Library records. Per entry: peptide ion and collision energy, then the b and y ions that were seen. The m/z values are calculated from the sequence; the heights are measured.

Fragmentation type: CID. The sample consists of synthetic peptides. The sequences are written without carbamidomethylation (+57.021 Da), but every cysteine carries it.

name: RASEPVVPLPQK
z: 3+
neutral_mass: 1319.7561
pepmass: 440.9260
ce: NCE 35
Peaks
138.089/1% <y2^2>
147.113/1% <y1>
158.092/1% <b3^2>
228.146/1% <b2>
243.158/1% <y4^2>
271.140/3% <b5^2>
275.171/1% <y2>
291.684/36% <y5^2>
315.178/1% <b3>
320.674/14% <b6^2>
341.218/31% <y6^2>
370.208/100% <b7^2>
372.224/3% <y3>
390.753/1% <y7^2>
418.735/1% <b8^2>
444.220/1% <b4>
475.277/1% <b9^2>
485.308/1% <y4>
503.800/1% <y9^2>
523.803/1% <b10^2>
541.273/4% <b5>
547.316/1% <y10^2>
582.361/87% <y5>
587.833/2% <b11^2>
640.341/47% <b6>
681.429/11% <y6>
739.410/16% <b7>
780.498/1% <y7>
877.551/1% <y8>
949.547/1% <b9>
END

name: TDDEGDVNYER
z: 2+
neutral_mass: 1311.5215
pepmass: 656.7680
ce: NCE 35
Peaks
217.082/16% <b2>
304.162/19% <y2>
332.109/16% <b3>
398.185/28% <y6^2>
461.151/22% <b4>
467.225/27% <y3>
491.217/14% <y8^2>
518.173/10% <b5>
548.731/47% <y9^2>
581.268/100% <y4>
606.244/9% <y10^2>
633.200/34% <b6>
680.336/41% <y5>
732.268/24% <b7>
795.363/24% <y6>
846.311/10% <b8>
852.385/87% <y7>
981.427/22% <y8>
1009.375/10% <b9>
1096.454/35% <y9>
1138.417/16% <b10>
1211.481/1% <y10>
END

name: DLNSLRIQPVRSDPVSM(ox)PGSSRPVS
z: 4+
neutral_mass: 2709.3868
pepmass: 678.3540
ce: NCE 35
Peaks
229.118/3% <b2>
302.171/2% <y3>
343.161/2% <b3>
345.182/1% <y7^2>
350.193/1% <b6^2>
393.709/46% <y8^2>
430.193/1% <b4>
458.272/7% <y4>
467.227/8% <y9^2>
470.764/8% <b8^2>
510.743/10% <y10^2>
519.291/2% <b9^2>
525.591/1% <y15^3>
531.290/5% <b14^3>
543.277/2% <b5>
545.304/7% <y5>
558.614/1% <y16^3>
560.277/4% <y11^2>
564.313/10% <b15^3>
568.825/9% <b10^2>
593.323/10% <b16^3>
608.803/5% <y12^2>
632.336/12% <y6>
633.651/9% <y18^3>
642.335/15% <b17^3>
666.317/24% <y13^2>
671.346/4% <y19^3>
689.358/6% <y7>
690.391/4% <b12^2>
693.693/4% <b19^3>
699.378/3% <b6>
709.833/3% <y14^2>
723.380/5% <y20^3>
747.905/5% <b13^2>
751.715/3% <b21^3>
761.074/2% <y21^3>
786.410/69% <y8>
796.431/11% <b14^2>
803.748/16% <b22^3>
812.462/4% <b7>
828.099/8% <y23^3>
836.099/4% <b23^3>
837.417/7% <y16^2>
845.965/100% <b15^2>
865.794/2% <y24^3>
869.122/15% <b24^3>
885.944/7% <y17^2>
889.481/18% <b16^2>
933.446/1% <y9>
940.521/3% <b8>
962.999/79% <b17^2>
1006.515/1% <y19^2>
1011.525/1% <b18^2>
1020.478/1% <y10>
1037.574/1% <b9>
1083.552/1% <b20^2>
1084.566/1% <y20^2>
1119.546/1% <y11>
1136.642/1% <b10>
1184.624/1% <y22^2>
1216.599/1% <y12>
1292.743/1% <b11>
1494.802/1% <b13>
END

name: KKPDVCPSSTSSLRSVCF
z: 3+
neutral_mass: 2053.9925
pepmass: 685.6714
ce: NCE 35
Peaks
235.142/1% <b4^2>
257.197/1% <b2>
326.117/18% <y2>
354.250/1% <b3>
364.692/4% <b6^2>
391.205/1% <y6^2>
413.218/1% <b7^2>
425.185/1% <y3>
434.721/1% <y7^2>
456.734/4% <b8^2>
469.277/3% <b4>
478.237/1% <y8^2>
500.250/7% <b9^2>
512.217/2% <y4>
528.761/2% <y9^2>
550.774/13% <b10^2>
568.345/6% <b5>
572.277/3% <y10^2>
594.290/16% <b11^2>
637.806/10% <b12^2>
664.319/17% <y12^2>
668.318/35% <y5>
694.348/2% <b13^2>
728.376/8% <b6>
744.334/5% <y13^2>
772.398/15% <b14^2>
781.403/8% <y6>
793.869/3% <y14^2>
815.914/3% <b15^2>
825.429/1% <b7>
851.382/4% <y15^2>
865.449/100% <b16^2>
868.435/15% <y7>
899.909/38% <y16^2>
912.461/3% <b8>
945.464/38% <b17^2>
955.467/12% <y8>
963.956/2% <y17^2>
999.493/2% <b9>
1056.514/5% <y9>
1100.541/2% <b10>
1143.546/4% <y10>
1187.573/1% <b11>
1230.578/1% <y11>
1274.604/1% <b12>
1327.631/2% <y12>
END

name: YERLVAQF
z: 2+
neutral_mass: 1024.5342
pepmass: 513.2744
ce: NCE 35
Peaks
166.086/20% <y1>
293.113/8% <b2>
294.145/15% <y2>
331.187/1% <b5^2>
365.182/30% <y3>
366.706/9% <b6^2>
367.221/5% <y6^2>
430.735/100% <b7^2>
449.214/7% <b3>
464.250/4% <y4>
562.298/8% <b4>
577.334/4% <y5>
661.367/91% <b5>
732.404/46% <b6>
733.436/29% <y6>
860.462/65% <b7>
862.478/2% <y7>
END

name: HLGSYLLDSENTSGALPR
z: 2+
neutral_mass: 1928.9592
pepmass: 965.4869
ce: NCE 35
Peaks
272.172/1% <y2>
308.172/1% <b3>
385.256/10% <y3>
395.204/3% <b4>
456.293/3% <y4>
513.314/14% <y5>
516.259/3% <y10^2>
558.267/9% <b5>
558.272/9% <b10^2>
600.346/9% <y6>
615.293/3% <b11^2>
630.315/3% <y12^2>
671.351/29% <b6>
701.394/11% <y7>
709.333/1% <b13^2>
768.389/3% <y14^2>
773.363/6% <b15^2>
784.435/31% <b7>
815.437/22% <y8>
840.415/4% <y16^2>
878.431/9% <b17^2>
899.462/61% <b8>
944.480/16% <y9>
986.494/2% <b9>
1031.512/100% <y10>
1115.537/11% <b10>
1146.539/61% <y11>
1229.580/5% <b11>
1259.623/51% <y12>
1330.627/8% <b12>
1372.707/34% <y13>
1417.659/5% <b13>
1474.681/4% <b14>
1535.770/13% <y14>
1545.718/6% <b15>
1622.802/13% <y15>
1658.802/17% <b16>
1679.823/61% <y16>
1755.855/3% <b17>
1792.908/2% <y17>
END

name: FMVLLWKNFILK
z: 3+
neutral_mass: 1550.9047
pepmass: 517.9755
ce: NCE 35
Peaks
147.113/1% <y1>
187.144/1% <y3^2>
260.197/1% <y2>
279.116/6% <b2>
317.700/1% <y5^2>
373.281/1% <y3>
378.185/1% <b3>
381.747/1% <y6^2>
474.787/4% <y7^2>
491.269/2% <b4>
531.329/3% <y8^2>
587.871/6% <y9^2>
590.323/1% <b9^2>
604.353/1% <b5>
634.392/3% <y5>
637.405/100% <y10^2>
646.865/1% <b10^2>
702.925/28% <y11^2>
703.407/28% <b11^2>
762.487/1% <y6>
790.432/1% <b6>
918.527/1% <b7>
948.567/1% <y7>
1032.570/1% <b8>
1061.651/1% <y8>
1174.735/1% <y9>
1179.638/1% <b9>
1292.722/1% <b10>
END

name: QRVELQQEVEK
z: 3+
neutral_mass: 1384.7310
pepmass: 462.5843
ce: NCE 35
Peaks
138.581/1% <y2^2>
143.087/1% <b2^2>
147.113/6% <y1>
192.621/1% <b3^2>
252.637/1% <y4^2>
257.143/5% <b4^2>
276.155/9% <y2>
285.167/4% <b2>
313.685/28% <b5^2>
316.666/10% <y5^2>
375.224/16% <y3>
377.714/76% <b6^2>
380.695/20% <y6^2>
384.235/2% <b3>
437.237/17% <y7^2>
441.743/24% <b7^2>
501.759/1% <y8^2>
504.266/30% <y4>
506.265/11% <b8^2>
513.278/29% <b4>
555.799/8% <b9^2>
620.320/18% <b10^2>
626.362/28% <b5>
629.344/4% <y10^2>
632.325/100% <y5>
754.421/8% <b6>
760.384/23% <y6>
873.468/3% <y7>
882.479/1% <b7>
1002.510/1% <y8>
1011.522/1% <b8>
1101.579/1% <y9>
1110.590/1% <b9>
END

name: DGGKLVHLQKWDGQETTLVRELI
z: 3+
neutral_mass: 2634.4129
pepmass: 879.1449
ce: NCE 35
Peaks
315.203/1% <y5^2>
354.195/2% <b7^2>
358.172/8% <b4>
374.229/2% <y3>
410.737/2% <b8^2>
422.269/2% <y7^2>
471.256/15% <b5>
474.767/3% <b9^2>
530.330/35% <y4>
538.814/17% <b10^2>
570.325/28% <b6>
601.343/7% <y10^2>
629.398/29% <y5>
631.854/31% <b11^2>
687.367/5% <y12^2>
689.367/78% <b12^2>
707.383/27% <b7>
717.878/8% <b13^2>
742.482/32% <y6>
780.407/9% <y13^2>
781.907/35% <b14^2>
820.468/54% <b8>
843.530/59% <y7>
844.454/41% <y14^2>
896.952/13% <b16^2>
908.484/16% <y15^2>
944.578/56% <y8>
947.476/36% <b17^2>
948.526/33% <b9>
965.026/38% <y16^2>
1004.018/13% <b18^2>
1033.555/100% <y17^2>
1053.553/38% <b19^2>
1073.620/49% <y9>
1076.621/11% <b10>
1083.089/60% <y18^2>
1131.603/16% <b20^2>
1139.631/54% <y19^2>
1196.124/13% <b21^2>
1201.679/10% <y10>
1203.679/8% <y20^2>
1232.190/2% <y21^2>
1252.666/10% <b22^2>
1258.700/60% <y11>
1260.700/5% <y22^2>
1262.700/5% <b11>
1373.727/24% <y12>
1377.727/2% <b12>
1434.749/3% <b13>
1559.806/14% <y13>
1562.807/1% <b14>
1687.901/2% <y14>
1691.850/1% <b15>
1815.960/1% <y15>
END

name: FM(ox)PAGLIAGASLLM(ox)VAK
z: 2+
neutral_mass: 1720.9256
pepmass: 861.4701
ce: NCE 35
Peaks
295.111/6% <b2>
317.218/2% <y3>
392.164/1% <b3>
424.749/1% <y8^2>
453.260/1% <y9^2>
463.201/4% <b4>
464.254/8% <y4>
520.222/3% <b5>
545.320/1% <y11^2>
577.338/7% <y5>
601.862/1% <y12^2>
630.373/1% <y13^2>
633.307/16% <b6>
690.422/6% <y6>
714.418/100% <y15^2>
746.391/25% <b7>
777.454/19% <y7>
787.936/1% <y16^2>
817.428/31% <b8>
848.491/10% <y8>
874.449/3% <b9>
905.512/51% <y9>
945.486/13% <b10>
976.550/55% <y10>
1032.518/3% <b11>
1089.634/37% <y11>
1145.602/3% <b12>
1202.718/6% <y12>
1258.686/5% <b13>
1259.739/16% <y13>
1330.776/1% <y14>
1405.722/3% <b14>
1427.829/44% <y15>
1504.790/3% <b15>
1575.827/3% <b16>
END

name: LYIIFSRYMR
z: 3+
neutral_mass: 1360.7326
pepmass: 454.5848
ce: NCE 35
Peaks
175.119/2% <y1>
235.115/1% <y3^2>
277.155/24% <b2>
306.159/1% <y2>
313.166/1% <y4^2>
356.682/2% <y5^2>
390.239/7% <b3>
430.216/11% <y6^2>
447.266/4% <b7^2>
469.223/1% <y3>
486.758/18% <y7^2>
503.323/2% <b4>
543.300/100% <y8^2>
594.318/2% <b9^2>
624.832/23% <y9^2>
625.324/23% <y4>
650.391/1% <b5>
712.356/1% <y5>
737.423/1% <b6>
893.524/1% <b7>
1056.588/1% <b8>
END

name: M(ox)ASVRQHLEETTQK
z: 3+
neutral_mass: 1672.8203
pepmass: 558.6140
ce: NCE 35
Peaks
219.080/7% <b2>
239.137/2% <y4^2>
275.171/3% <y2>
281.144/1% <b5^2>
306.112/2% <b3>
345.174/2% <b6^2>
368.180/7% <y6^2>
376.219/3% <y3>
405.180/5% <b4>
413.703/47% <b7^2>
424.722/8% <y7^2>
470.245/33% <b8^2>
477.267/13% <y4>
493.251/10% <y8^2>
534.766/22% <b9^2>
561.281/1% <b5>
599.288/23% <b10^2>
606.309/17% <y5>
635.331/13% <y10^2>
649.812/7% <b11^2>
684.865/22% <y11^2>
689.340/10% <b6>
700.335/10% <b12^2>
728.381/100% <y12^2>
735.352/52% <y6>
763.900/45% <y13^2>
764.365/45% <b13^2>
826.399/17% <b7>
848.436/27% <y7>
939.483/1% <b8>
985.495/2% <y8>
1068.526/1% <b9>
1113.553/1% <y9>
1197.568/1% <b10>
1298.616/1% <b11>
1399.663/1% <b12>
END

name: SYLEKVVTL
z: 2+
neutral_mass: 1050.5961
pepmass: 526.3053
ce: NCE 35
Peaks
233.150/38% <y2>
251.103/40% <b2>
280.194/1% <y5^2>
332.218/5% <y3>
364.187/16% <b3>
401.258/16% <y7^2>
410.234/1% <b7^2>
431.286/3% <y4>
460.758/13% <b8^2>
482.789/3% <y8^2>
493.229/12% <b4>
559.381/15% <y5>
621.324/4% <b5>
688.424/42% <y6>
720.393/11% <b6>
801.508/100% <y7>
819.461/68% <b7>
920.509/27% <b8>
964.571/1% <y8>
END

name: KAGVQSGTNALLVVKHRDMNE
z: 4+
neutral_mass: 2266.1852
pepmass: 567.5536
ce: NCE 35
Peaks
200.139/1% <b2>
242.648/5% <b5^2>
257.161/1% <b3>
262.103/2% <y2>
286.164/2% <b6^2>
310.480/1% <y7^3>
314.674/1% <b7^2>
356.229/17% <b4>
365.198/3% <b8^2>
393.144/3% <y3>
401.169/5% <y6^2>
414.220/8% <y10^3>
422.220/4% <b9^2>
451.915/10% <y11^3>
457.738/13% <b10^2>
465.217/8% <y7^2>
475.594/8% <y12^3>
484.288/11% <b5>
489.628/5% <b15^3>
508.171/3% <y4>
513.608/14% <y13^3>
514.751/13% <y8^2>
535.314/6% <b16^3>
547.291/19% <y14^3>
571.320/1% <b6>
587.348/3% <b17^3>
595.309/7% <y16^3>
620.827/100% <y10^2>
628.341/11% <b7>
637.995/6% <y17^3>
664.272/5% <y5>
669.370/3% <b19^3>
677.369/67% <y11^2>
690.025/3% <y19^3>
707.385/41% <b20^3>
712.888/43% <y12^2>
729.389/8% <b8>
733.938/3% <b15^2>
769.909/38% <y13^2>
801.331/9% <y6>
802.468/3% <b16^2>
820.433/16% <y14^2>
843.432/2% <b9>
848.944/13% <y15^2>
880.518/1% <b17^2>
892.460/24% <y16^2>
914.469/5% <b10>
929.426/1% <y7>
956.489/1% <y17^2>
1003.552/1% <b19^2>
1027.553/1% <b11>
1028.494/1% <y8>
1034.534/1% <y19^2>
1060.573/1% <b20^2>
1127.563/1% <y9>
END